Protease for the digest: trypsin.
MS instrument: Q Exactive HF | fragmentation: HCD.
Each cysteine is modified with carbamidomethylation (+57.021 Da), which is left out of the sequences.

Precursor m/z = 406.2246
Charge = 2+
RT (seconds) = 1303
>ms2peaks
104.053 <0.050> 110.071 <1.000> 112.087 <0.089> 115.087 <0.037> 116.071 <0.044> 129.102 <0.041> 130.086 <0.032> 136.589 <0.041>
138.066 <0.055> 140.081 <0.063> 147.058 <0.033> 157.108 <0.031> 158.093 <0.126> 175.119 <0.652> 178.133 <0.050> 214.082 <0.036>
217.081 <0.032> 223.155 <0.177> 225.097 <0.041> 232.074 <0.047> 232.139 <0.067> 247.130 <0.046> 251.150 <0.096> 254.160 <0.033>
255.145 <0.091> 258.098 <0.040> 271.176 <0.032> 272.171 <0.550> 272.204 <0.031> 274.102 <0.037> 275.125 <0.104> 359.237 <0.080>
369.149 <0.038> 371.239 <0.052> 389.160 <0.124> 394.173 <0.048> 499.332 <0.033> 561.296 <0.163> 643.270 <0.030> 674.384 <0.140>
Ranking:
1) HISN[Deamidated]AIR (moderate, 65%)
2) HLSN[Deamidated]ALR (very weak, 30%)
Leucine and isoleucine cannot be told apart here.
Observed mass: 810.435 Da
Fragment matches, assuming the first: y1 (175.119); y3 (359.237); y5 (561.296); y6 (674.384); b2 (251.150); y1-H2O (157.108); y1-NH3 (158.093); y2-NH3 (271.176); a2 (223.155); SN[Deamidated]A internal (274.102); immonium H (110.071); immonium R-NH3 (112.087)